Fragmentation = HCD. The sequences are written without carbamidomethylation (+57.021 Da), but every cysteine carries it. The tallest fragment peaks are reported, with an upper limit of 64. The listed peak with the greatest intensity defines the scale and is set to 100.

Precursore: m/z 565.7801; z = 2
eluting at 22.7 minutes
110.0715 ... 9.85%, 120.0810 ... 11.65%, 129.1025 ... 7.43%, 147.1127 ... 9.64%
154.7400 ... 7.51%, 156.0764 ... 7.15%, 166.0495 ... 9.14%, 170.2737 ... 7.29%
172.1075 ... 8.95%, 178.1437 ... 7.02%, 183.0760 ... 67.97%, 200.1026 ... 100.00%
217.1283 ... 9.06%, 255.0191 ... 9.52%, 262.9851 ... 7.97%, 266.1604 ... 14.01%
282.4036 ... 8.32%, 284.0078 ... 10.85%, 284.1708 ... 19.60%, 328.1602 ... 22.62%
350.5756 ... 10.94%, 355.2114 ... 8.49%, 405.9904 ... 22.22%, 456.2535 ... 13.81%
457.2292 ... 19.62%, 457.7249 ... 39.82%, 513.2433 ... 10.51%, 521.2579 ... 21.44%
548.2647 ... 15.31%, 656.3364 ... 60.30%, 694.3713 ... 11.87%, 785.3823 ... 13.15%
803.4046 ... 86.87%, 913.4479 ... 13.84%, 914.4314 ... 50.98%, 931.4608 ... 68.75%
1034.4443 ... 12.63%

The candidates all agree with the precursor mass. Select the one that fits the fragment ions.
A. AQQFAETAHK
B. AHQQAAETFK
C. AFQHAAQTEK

A.

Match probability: 99%
Ion assignments:
- 110.0715: imm H
- 120.0810: imm F
- 129.1025: y1-H2O+
- 147.1127: y1+
- 172.1075: a2+
- 183.0760: b2-NH3+
- 200.1026: b2+
- 266.1604: y2-H2O+
- 284.1708: y2+
- 328.1602: b3+
- 355.2114: y3+
- 456.2535: y4+
- 457.2292: y8-H2O++
- 457.7249: y8-NH3++
- 521.2579: y9-H2O++
- 656.3364: y6+
- 785.3823: y7-H2O+
- 803.4046: y7+
- 913.4479: y8-H2O+
- 914.4314: y8-NH3+
- 931.4608: y8+